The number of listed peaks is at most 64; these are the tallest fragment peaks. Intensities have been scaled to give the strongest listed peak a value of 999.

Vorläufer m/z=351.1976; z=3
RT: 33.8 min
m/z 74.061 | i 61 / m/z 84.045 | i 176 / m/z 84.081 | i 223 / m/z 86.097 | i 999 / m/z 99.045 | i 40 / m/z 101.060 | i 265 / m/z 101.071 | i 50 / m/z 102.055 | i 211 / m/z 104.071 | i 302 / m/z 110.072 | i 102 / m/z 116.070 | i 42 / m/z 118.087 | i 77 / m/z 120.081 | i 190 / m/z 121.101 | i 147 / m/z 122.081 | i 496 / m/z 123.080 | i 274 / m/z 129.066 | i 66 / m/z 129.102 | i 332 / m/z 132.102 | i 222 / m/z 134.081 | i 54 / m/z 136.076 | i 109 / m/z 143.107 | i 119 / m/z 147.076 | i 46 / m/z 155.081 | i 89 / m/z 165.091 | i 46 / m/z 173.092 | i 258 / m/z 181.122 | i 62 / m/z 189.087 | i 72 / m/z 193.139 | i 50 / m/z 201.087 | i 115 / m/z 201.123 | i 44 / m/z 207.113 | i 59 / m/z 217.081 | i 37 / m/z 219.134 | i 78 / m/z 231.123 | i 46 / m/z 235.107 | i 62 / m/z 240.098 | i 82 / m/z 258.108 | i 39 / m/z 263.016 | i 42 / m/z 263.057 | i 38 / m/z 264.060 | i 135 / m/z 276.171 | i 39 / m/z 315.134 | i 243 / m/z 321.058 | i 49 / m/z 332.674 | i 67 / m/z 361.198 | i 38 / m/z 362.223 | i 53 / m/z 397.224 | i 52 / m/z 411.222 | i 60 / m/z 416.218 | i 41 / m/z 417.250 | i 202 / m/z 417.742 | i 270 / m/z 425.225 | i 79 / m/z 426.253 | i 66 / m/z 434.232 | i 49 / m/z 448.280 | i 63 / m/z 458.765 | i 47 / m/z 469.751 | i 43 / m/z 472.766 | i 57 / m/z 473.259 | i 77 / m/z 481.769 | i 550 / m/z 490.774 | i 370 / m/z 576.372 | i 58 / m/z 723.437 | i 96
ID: AEQFKKTSL
Probability correct: 99%
PTMs: none; Theoretical neutral mass: 1050.5710 Da; Backbone bonds with an ion: 7 of 8; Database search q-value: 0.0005; Protein match: A-kinase anchor protein 8 (AKAP8, O43823); Organism: Homo sapiens; Measured neutral mass: 1050.571 Da; Stretches of unproven order: K6-T7
Labelled peaks:
m/z 74.061 | i 61 | id immonium T / m/z 84.045 | i 176 | id immonium E-H2O / m/z 84.081 | i 223 | id immonium K-NH3 / m/z 86.097 | i 999 | id immonium L/I / m/z 99.045 | i 40 | id unassigned / m/z 101.060 | i 265 | id unassigned / m/z 101.071 | i 50 | id immonium Q / m/z 102.055 | i 211 | id immonium E / m/z 104.071 | i 302 | id unassigned / m/z 110.072 | i 102 | id unassigned / m/z 116.070 | i 42 | id unassigned / m/z 118.087 | i 77 | id unassigned / m/z 120.081 | i 190 | id immonium F / m/z 121.101 | i 147 | id unassigned / m/z 122.081 | i 496 | id unassigned / m/z 123.080 | i 274 | id unassigned / m/z 129.066 | i 66 | id unassigned / m/z 129.102 | i 332 | id unassigned / m/z 132.102 | i 222 | id y1 / m/z 134.081 | i 54 | id unassigned / m/z 136.076 | i 109 | id unassigned / m/z 143.107 | i 119 | id unassigned / m/z 147.076 | i 46 | id unassigned / m/z 155.081 | i 89 | id unassigned / m/z 165.091 | i 46 | id unassigned / m/z 173.092 | i 258 | id a2 / m/z 181.122 | i 62 | id unassigned / m/z 189.087 | i 72 | id internal TS / m/z 193.139 | i 50 | id unassigned / m/z 201.087 | i 115 | id b2 / m/z 201.123 | i 44 | id y2-H2O / m/z 207.113 | i 59 | id unassigned / m/z 217.081 | i 37 | id unassigned / m/z 219.134 | i 78 | id y2 / m/z 231.123 | i 46 | id unassigned / m/z 235.107 | i 62 | id unassigned / m/z 240.098 | i 82 | id internal EQ-H2O / m/z 258.108 | i 39 | id internal EQ / m/z 263.016 | i 42 | id unassigned / m/z 263.057 | i 38 | id unassigned / m/z 264.060 | i 135 | id unassigned / m/z 276.171 | i 39 | id internal FK / m/z 315.134 | i 243 | id unassigned / m/z 321.058 | i 49 | id unassigned / m/z 332.674 | i 67 | id unassigned / m/z 361.198 | i 38 | id unassigned / m/z 362.223 | i 53 | id y6²⁺ / m/z 397.224 | i 52 | id unassigned / m/z 411.222 | i 60 | id unassigned / m/z 416.218 | i 41 | id unassigned / m/z 417.250 | i 202 | id y7-H2O²⁺ / m/z 417.742 | i 270 | id y7-NH3²⁺ / m/z 425.225 | i 79 | id unassigned / m/z 426.253 | i 66 | id y7²⁺ / m/z 434.232 | i 49 | id unassigned / m/z 448.280 | i 63 | id y4 / m/z 458.765 | i 47 | id unassigned / m/z 469.751 | i 43 | id unassigned / m/z 472.766 | i 57 | id unassigned / m/z 473.259 | i 77 | id unassigned / m/z 481.769 | i 550 | id y8-H2O²⁺ / m/z 490.774 | i 370 | id y8²⁺ / m/z 576.372 | i 58 | id y5 / m/z 723.437 | i 96 | id y6

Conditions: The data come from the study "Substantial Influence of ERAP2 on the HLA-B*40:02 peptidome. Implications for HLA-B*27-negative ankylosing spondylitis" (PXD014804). The sample originates from Homo sapiens. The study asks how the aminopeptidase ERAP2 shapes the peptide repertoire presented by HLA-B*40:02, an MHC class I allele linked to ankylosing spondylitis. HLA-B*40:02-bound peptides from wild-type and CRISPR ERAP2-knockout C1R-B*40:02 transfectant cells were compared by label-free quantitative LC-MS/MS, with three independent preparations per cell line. Sample details: strain: HMy2.C1R transfected with HLA-B*40:02; material: B lymphoblastoid cells; extract: HLA class I-bound peptides (W6/32 immunoaffinity, acid elution). Digestion protocol: none (no protease). Recorded with HCD fragmentation (instrument: Q Exactive).